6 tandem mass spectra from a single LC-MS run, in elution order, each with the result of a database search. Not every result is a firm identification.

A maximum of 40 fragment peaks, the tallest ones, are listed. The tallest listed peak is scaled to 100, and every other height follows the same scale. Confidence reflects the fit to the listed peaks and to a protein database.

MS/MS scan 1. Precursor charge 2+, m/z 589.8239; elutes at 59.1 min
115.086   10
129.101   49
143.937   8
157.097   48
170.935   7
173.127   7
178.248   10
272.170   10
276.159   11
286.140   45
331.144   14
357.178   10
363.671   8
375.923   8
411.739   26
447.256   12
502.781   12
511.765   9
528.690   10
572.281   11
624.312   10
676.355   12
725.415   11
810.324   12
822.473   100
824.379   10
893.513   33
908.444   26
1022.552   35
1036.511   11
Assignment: GVEAPYSSLKK
Match confidence: probable, 90%
Next best: n/a
Mods: none
Marked peaks: [(725.415, "y6"), (822.473, "y7"), (411.739, "y7²⁺"), (893.513, "y8"), (447.256, "y8²⁺"), (1022.552, "y9"), (157.097, "b2"), (286.140, "b3"), (357.178, "b4"), (502.781, "y9-H2O²⁺"), (129.101, "a2")]

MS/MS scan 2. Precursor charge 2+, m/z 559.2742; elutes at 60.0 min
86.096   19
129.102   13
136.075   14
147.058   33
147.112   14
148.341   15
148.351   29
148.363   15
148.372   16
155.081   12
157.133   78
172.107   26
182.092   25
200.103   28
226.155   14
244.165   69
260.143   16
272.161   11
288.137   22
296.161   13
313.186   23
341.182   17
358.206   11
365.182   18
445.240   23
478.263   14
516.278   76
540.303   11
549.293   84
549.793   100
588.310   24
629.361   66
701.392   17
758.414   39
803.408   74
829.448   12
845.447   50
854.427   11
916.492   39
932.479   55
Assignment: NC[+71.0371]QIGENIR
Match confidence: probable, 90%
Next best: n/a
Marked peaks: [(588.310, "y5"), (701.392, "y6"), (829.448, "y7"), (86.096, "imm. L/I")]

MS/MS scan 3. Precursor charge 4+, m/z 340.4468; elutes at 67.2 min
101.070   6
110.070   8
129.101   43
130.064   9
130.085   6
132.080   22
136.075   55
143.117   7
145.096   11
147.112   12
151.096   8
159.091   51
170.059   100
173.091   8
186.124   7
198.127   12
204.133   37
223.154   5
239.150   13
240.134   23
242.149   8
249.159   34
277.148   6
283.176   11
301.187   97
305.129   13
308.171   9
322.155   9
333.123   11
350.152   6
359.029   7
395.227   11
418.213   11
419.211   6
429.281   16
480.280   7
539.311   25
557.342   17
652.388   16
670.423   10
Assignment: TAGGIGLHIHNIR
Match confidence: probable, 90%
Next best: n/a
Mods: none
Marked peaks: [(652.388, "y5"), (395.227, "y6²⁺"), (480.280, "y8²⁺"), (173.091, "b2"), (145.096, "a2"), (110.070, "imm. H")]

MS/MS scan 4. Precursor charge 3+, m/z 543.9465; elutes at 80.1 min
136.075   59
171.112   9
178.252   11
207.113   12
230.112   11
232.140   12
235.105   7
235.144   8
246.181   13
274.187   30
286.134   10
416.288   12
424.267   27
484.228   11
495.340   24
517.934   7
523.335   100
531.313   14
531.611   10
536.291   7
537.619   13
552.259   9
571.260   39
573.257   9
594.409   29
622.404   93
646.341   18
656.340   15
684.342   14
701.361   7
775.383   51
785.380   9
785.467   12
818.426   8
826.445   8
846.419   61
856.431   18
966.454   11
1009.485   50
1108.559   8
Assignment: TQLIAHDSEVFDVR
Match confidence: probable, 90%
Next best: n/a
Mods: none
Marked peaks: [(274.187, "y2"), (966.454, "y8"), (552.259, "y9²⁺"), (230.112, "b2")]

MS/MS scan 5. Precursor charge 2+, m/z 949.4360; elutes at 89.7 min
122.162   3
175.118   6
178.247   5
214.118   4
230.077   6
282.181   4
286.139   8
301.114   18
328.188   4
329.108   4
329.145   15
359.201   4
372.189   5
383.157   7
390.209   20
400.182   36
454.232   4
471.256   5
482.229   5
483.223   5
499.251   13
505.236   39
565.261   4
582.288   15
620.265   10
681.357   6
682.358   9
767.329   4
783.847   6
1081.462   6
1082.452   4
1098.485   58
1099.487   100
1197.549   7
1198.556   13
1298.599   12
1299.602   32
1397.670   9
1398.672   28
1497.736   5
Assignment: LAFPDGIQM[Oxidation]YEEEPSR
Match confidence: uncertain, 60%
Next best: something unlisted, uncertain, 40%
Marked peaks: [(175.118, "y1"), (359.201, "y3"), (783.847, "y13²⁺")]

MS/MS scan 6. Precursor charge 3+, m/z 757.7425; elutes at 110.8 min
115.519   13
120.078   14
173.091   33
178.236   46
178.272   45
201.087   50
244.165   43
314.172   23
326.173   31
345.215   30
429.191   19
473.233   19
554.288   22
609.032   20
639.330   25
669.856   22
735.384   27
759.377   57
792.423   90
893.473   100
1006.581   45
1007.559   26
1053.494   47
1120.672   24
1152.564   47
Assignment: AELDPLDIDAVLLTGGVSFTPK
Match confidence: probable, 90%
Next best: n/a
Mods: none
Marked peaks: [(244.165, "y2"), (345.215, "y3"), (792.423, "y8"), (893.473, "y9"), (201.087, "b2"), (314.172, "b3"), (429.191, "b4"), (639.330, "b6"), (1053.494, "b10"), (1152.564, "b11"), (173.091, "a2"), (326.173, "int(LDP)")]

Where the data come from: Yeast (Saccharomyces cerevisiae) strains expressing HA-tagged Tom40 or a Tom40-18 variant were compared with a pdr5-deletion strain carrying the empty p426-ADH vector, four replicates each. The design likely probes proteins associated with the mitochondrial outer membrane translocase Tom40. The sample: organism: Saccharomyces cerevisiae. The proteins had been digested by trypsin. For these spectra the fragmentation method was HCD.